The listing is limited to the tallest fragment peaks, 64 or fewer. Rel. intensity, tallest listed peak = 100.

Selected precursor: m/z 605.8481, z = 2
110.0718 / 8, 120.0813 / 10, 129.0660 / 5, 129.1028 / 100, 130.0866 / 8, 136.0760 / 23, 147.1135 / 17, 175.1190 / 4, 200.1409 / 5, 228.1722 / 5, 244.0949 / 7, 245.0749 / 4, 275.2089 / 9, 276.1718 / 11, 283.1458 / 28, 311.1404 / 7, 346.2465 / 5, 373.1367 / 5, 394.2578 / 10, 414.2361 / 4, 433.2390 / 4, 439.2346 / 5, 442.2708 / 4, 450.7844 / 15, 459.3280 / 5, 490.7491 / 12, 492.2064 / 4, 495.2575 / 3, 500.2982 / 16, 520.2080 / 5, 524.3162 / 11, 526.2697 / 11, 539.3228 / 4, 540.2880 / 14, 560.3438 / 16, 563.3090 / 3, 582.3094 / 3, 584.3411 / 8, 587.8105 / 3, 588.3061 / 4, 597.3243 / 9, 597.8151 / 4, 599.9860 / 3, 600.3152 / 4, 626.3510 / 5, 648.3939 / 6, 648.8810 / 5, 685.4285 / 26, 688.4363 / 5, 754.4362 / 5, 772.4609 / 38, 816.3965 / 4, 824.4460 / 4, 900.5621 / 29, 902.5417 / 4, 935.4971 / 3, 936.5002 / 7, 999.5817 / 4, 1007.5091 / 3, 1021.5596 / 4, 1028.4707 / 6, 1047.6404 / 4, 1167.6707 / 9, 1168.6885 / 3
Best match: YFKSPEIAKK
Confidence: 0.99
Elemental formula: C58H91N13O15
Monoisotopic mass: 1209.6758 Da
Error: +4.9 ppm
Share of listed intensity explained: 60%
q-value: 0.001
Observed mass: 1209.682 Da
Residues the ladder does not order: P5-E6
Matched peaks:
110.0718 / 8 none, 120.0813 / 10 immonium F, 129.0660 / 5 none, 129.1028 / 100 y1-H2O, 130.0866 / 8 y1-NH3, 136.0760 / 23 immonium Y, 147.1135 / 17 y1, 175.1190 / 4 none, 200.1409 / 5 int. AK, 228.1722 / 5 none, 244.0949 / 7 none, 245.0749 / 4 none, 275.2089 / 9 y2, 276.1718 / 11 int. FK, 283.1458 / 28 a2, 311.1404 / 7 b2, 346.2465 / 5 y3, 373.1367 / 5 none, 394.2578 / 10 none, 414.2361 / 4 none, 433.2390 / 4 none, 439.2346 / 5 b3, 442.2708 / 4 y8-NH3++, 450.7844 / 15 y8++, 459.3280 / 5 y4, 490.7491 / 12 none, 492.2064 / 4 none, 495.2575 / 3 none, 500.2982 / 16 none, 520.2080 / 5 none, 524.3162 / 11 y9++, 526.2697 / 11 b4, 539.3228 / 4 int. PEIAK, 540.2880 / 14 none, 560.3438 / 16 none, 563.3090 / 3 none, 582.3094 / 3 none, 584.3411 / 8 none, 587.8105 / 3 none, 588.3061 / 4 none, 597.3243 / 9 none, 597.8151 / 4 none, 599.9860 / 3 none, 600.3152 / 4 none, 626.3510 / 5 none, 648.3939 / 6 none, 648.8810 / 5 none, 685.4285 / 26 y6, 688.4363 / 5 none, 754.4362 / 5 none, 772.4609 / 38 y7, 816.3965 / 4 none, 824.4460 / 4 none, 900.5621 / 29 y8, 902.5417 / 4 none, 935.4971 / 3 none, 936.5002 / 7 none, 999.5817 / 4 none, 1007.5091 / 3 none, 1021.5596 / 4 none, 1028.4707 / 6 none, 1047.6404 / 4 none, 1167.6707 / 9 none, 1168.6885 / 3 none

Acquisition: This sample is of Desulfofundulus sp. TPOSR origin. Sample conditions: strain: TPOSR (DSM 110707); genome: GCF_011393055.1; material: cells; treatment: methanol (20 mM) as electron donor; time: mid-exponential phase. The protease here was trypsin. The measurements used Orbitrap Exploris 480 as the mass spectrometer and HCD for fragmentation.